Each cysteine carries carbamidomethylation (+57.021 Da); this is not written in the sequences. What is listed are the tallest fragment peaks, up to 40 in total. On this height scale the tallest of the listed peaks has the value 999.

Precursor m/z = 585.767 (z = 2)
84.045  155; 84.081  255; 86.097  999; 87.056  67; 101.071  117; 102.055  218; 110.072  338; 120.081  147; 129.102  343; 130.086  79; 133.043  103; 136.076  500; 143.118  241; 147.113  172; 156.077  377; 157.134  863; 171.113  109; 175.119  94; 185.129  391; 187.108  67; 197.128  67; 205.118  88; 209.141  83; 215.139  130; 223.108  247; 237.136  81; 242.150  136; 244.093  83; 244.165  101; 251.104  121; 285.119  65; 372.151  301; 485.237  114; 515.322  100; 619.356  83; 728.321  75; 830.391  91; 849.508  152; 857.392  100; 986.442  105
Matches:
* ALEENEISEH, 99%
Mods: none
Molecular formula: C48H75N13O21
Explained intensity: 51%
Backbone bonds with an ion: 6 of 9
Source protein: Coatomer subunit delta (Arcn1, Q5XJY5)
Location: 96-105
Organism: Mus musculus
Annotation: 84.045 -> immonium E-H2O, 86.097 -> immonium L/I, 87.056 -> immonium N, 102.055 -> immonium E, 110.072 -> immonium H, 156.077 -> y1, 157.134 -> a2, 185.129 -> b2, 244.093 -> internal EN, 285.119 -> y2, 372.151 -> y3, 485.237 -> y4, 728.321 -> y6

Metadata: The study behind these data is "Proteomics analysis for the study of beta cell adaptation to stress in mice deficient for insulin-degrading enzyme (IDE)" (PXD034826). The sample material stems from Mus musculus. The study asks how deficiency of insulin-degrading enzyme (IDE) affects protein homeostasis and the unfolded protein response in pancreatic beta cells. Islets from three IDE knockout and three wild-type non-obese diabetic (NOD) mice were compared by label-free proteomics, each sample injected three times. Islets (~100 per mouse) lysed in RIPA, ethanol-precipitated, reduced/alkylated (TCEP/CAA), trypsin digested; nanoLC on 50 cm C18 column, 180 min gradient, Q Exactive Plus, top-10 data-dependent HCD, triplicate injections. Sample details: strain: NOD; material: pancreatic islets. Digestion protease: trypsin. These are deconvoluted peaks, so an ion of higher charge, the precursor included, can appear at its 1+ m/z.